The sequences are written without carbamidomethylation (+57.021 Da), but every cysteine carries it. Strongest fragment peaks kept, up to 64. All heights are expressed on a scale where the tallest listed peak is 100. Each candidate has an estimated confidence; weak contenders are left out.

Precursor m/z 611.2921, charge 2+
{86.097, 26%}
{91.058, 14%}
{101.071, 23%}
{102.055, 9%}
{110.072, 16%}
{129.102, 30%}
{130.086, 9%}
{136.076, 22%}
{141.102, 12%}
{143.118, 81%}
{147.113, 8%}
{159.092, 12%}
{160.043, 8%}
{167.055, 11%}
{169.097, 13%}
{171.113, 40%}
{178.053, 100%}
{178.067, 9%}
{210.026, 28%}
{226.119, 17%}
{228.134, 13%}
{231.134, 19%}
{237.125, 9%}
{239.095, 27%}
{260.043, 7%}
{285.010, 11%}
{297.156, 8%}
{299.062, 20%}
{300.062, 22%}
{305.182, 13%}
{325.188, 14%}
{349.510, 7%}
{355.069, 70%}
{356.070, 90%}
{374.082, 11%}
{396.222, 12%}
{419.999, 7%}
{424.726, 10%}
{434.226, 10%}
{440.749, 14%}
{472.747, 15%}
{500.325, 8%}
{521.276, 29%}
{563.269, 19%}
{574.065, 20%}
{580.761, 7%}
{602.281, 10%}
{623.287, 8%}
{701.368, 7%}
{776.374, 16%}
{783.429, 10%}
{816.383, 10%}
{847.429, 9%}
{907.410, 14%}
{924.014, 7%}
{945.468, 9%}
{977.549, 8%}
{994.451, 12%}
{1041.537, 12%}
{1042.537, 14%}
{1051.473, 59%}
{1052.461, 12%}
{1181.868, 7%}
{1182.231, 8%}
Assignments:
147.113 y1
305.182 y3
434.226 y4
563.269 y5
776.374 y7
907.410 y8
994.451 y9
1051.473 y10
171.113 b2
228.134 b3
129.102 y1-H2O
130.086 y1-NH3
231.134 y2-NH3
297.156 b4-H2O
143.118 a2
602.281 parent-H2O++
102.055 imm(E)
Assignment: AVGSMNVEEGTK
Assignment confidence: 0.99
Modified residues: none | Calculated mass: 1220.5707 Da | Measured neutral mass: 1220.570 Da

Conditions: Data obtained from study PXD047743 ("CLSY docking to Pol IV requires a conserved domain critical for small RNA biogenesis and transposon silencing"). Organism(s): Arabidopsis thaliana. Recorded for this sample: material: flowers, immunoprecipitated. Proteins were cut into peptides with trypsin. The data come from Q Exactive.